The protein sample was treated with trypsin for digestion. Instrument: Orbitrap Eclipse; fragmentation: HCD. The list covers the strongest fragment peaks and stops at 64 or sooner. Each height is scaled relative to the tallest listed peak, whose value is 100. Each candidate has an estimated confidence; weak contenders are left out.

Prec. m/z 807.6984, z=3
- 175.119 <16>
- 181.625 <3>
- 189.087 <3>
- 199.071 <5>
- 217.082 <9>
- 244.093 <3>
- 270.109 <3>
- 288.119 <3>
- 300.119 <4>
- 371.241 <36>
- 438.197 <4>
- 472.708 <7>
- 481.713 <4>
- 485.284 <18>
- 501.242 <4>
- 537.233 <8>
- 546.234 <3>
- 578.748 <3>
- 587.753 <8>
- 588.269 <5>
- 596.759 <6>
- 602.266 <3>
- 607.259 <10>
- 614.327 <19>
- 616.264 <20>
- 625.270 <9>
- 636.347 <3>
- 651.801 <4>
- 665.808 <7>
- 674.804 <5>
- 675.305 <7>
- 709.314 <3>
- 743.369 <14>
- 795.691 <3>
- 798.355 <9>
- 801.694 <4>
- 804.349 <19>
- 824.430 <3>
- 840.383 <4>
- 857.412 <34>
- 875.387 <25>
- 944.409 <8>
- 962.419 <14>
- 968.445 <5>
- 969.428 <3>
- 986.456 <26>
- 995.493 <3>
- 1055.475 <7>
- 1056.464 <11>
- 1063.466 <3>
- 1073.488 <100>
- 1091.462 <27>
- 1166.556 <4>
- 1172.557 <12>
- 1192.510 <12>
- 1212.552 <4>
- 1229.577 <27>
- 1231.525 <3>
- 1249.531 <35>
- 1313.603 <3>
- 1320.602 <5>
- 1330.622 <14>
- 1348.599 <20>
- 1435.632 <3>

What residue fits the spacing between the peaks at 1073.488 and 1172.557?
The separation is 99.069, consistent with valine (V) at residue mass 99.068.

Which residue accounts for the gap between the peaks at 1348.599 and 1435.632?
Subtraction gives 87.033, which matches the residue mass of serine (S) (87.032).

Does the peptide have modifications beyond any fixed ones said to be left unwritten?
No.

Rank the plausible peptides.
#1 SREQSSEASETGVSENEENPVR 98%

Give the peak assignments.
175.119  y1+
189.087  int. SE-CO
199.071  int. SE-H2O
217.082  int. SE
244.093  int. EN
371.241  y3+
438.197  b8++
472.708  b9-H2O++
481.713  b9++
485.284  y4+
501.242  b4+
537.233  b10-H2O++
546.234  b10++
587.753  b11-H2O++
588.269  b5+
596.759  b11++
614.327  y5+
616.264  b12-H2O++
625.270  b12++
674.804  b13++
675.305  b6+
709.314  b14-H2O++
743.369  y6+
801.694  parent-H2O+++
804.349  b7+
840.383  y7-NH3+
857.412  y7+
875.387  b8+
944.409  b9-H2O+
962.419  b9+
968.445  y8-H2O+
969.428  y8-NH3+
986.456  y8+
1055.475  y9-H2O+
1056.464  y9-NH3+
1063.466  a10+
1073.488  y9+
1091.462  b10+
1172.557  y10+
1192.510  b11+
1212.552  y11-NH3+
1229.577  y11+
1231.525  b12-H2O+
1249.531  b12+
1313.603  y12-NH3+
1320.602  a13+
1330.622  y12+
1348.599  b13+
1435.632  b14+
Probably mixed in: AESC[Carbamidomethyl]GNGNSTGYQIR [z=2] - b3+ 288.119, y5+ 636.347, y7+ 824.430, y9+ 995.493, y11+ 1166.556